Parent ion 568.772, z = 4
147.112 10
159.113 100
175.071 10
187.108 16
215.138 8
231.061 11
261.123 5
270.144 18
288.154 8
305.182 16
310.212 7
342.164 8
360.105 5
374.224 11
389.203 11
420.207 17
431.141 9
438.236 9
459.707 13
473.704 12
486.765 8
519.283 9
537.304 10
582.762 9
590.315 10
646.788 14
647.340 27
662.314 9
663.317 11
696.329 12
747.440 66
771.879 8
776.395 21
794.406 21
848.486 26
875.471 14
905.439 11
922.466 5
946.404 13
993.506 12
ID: SVDDEALHQHFAQFGAVDSAK [0.99]
Share of listed intensity explained: 51% | Backbone bonds with an ion: 11 of 20 | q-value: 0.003 | Neutral mass: 2271.059 Da | Cleavage: one end was not made by the enzyme | Stretches of unproven order: S1-V2, D3-L7, H8-F11, S19-A20
Marked peaks:
a2 159.113
y7 647.340
y8 794.406
y8-H2O 776.395
y4 420.207
b2 187.108
y3 305.182
y10 993.506
internal-DD 231.061
y9-NH3 905.439
y1 147.112
y6 590.315
y5 519.283
internal-DDEA 431.141
y14++ 771.879
y3-NH3 288.154
y9 922.466
internal-DDE 360.105

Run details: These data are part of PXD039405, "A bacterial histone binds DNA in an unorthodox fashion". Sample conditions: organism: Bdellovibrio bacteriovorus; material: cells; extract: whole cell extract; method: Q Exactive, HCD, 120 min gradient. Cleavage enzyme: trypsin. The fragmentation method was HCD.